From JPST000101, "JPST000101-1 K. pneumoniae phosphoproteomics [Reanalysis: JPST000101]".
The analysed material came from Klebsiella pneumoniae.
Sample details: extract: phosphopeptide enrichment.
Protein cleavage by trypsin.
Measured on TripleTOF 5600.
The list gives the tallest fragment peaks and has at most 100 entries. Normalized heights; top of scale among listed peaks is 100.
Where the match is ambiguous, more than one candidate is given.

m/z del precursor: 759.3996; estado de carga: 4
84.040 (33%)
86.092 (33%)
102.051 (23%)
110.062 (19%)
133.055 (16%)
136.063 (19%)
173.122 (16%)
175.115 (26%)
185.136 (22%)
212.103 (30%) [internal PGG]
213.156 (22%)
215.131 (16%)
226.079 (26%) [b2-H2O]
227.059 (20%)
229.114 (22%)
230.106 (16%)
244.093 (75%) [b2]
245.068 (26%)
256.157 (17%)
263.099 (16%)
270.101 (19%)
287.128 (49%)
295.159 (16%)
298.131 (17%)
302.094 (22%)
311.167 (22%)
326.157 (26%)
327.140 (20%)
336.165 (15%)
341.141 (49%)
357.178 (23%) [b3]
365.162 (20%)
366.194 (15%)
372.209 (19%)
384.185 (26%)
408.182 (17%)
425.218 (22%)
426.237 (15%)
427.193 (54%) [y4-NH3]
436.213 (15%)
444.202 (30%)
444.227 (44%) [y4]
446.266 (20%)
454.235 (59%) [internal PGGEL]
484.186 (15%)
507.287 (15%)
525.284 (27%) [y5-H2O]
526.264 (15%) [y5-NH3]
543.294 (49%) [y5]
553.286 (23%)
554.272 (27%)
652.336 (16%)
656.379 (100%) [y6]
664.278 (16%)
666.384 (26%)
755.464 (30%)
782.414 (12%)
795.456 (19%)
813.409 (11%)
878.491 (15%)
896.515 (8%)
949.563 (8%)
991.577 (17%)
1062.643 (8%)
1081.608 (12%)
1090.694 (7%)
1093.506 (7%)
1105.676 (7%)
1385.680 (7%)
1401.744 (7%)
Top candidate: DQLAPGGELVLETLVVEGDENTVLVPGDR
Confidence: 60%
Measured neutral mass: 3033.569 Da